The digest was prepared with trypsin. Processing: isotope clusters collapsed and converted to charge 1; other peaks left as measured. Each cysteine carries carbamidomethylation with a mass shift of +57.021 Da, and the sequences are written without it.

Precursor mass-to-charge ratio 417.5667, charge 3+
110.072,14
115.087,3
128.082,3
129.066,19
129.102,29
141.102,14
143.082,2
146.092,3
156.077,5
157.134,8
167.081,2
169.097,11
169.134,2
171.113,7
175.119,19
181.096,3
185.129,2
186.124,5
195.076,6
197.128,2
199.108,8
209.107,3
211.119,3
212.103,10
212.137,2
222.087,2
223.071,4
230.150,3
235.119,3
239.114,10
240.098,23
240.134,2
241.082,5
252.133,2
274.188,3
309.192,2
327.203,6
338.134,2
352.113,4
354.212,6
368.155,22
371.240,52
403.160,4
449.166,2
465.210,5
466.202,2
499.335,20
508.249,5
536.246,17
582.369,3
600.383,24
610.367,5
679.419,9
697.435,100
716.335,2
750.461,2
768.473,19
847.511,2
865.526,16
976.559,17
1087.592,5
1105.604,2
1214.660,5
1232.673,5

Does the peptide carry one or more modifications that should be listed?
No reportable modification.

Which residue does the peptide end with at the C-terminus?
Arginine, i.e. R.

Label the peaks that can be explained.
y1 at 175.119; y2 at 274.188; y3 at 371.240; y3²⁺ at 186.124; y4 at 499.335; y5 at 600.383; y6 at 697.435; y7 at 768.473; y8 at 865.526; y3-NH3 at 354.212; y5-H2O at 582.369; y6-H2O at 679.419; y7-H2O at 750.461; y8-H2O at 847.511; y9-H2O at 976.559; y10-NH3 at 1105.604; b2-H2O at 239.114; b2-NH3 at 240.098; b3-H2O at 368.155; b4-H2O at 465.210; b5-H2O at 536.246; int PA-CO at 141.102; int PA at 169.097; int PV-CO at 169.134; int PT-CO at 171.113; int PT-H2O at 181.096; int PV at 197.128; int PT at 199.108; int TK at 230.150; int PTK-H2O at 309.192; int PTK at 327.203

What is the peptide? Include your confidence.
1) QQEPAPTKPVR [confident, 99%]

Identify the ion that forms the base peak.
m/z 697.435: y6, the last 6 residues (PTKPVR), charge 1+.

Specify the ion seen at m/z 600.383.
m/z 600.383 = y5; the last 5 residues (TKPVR), charge 1+.

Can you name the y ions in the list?
y1, y2, y3, y4, y5, y6, y7 and y8.

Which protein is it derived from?
Vacuolar protein sorting-associated protein 26C (LOC118271107, A0A9R0EWB5, Spodoptera frugiperda), residues 151 to 161 (not unique: other genes encoding it, 1).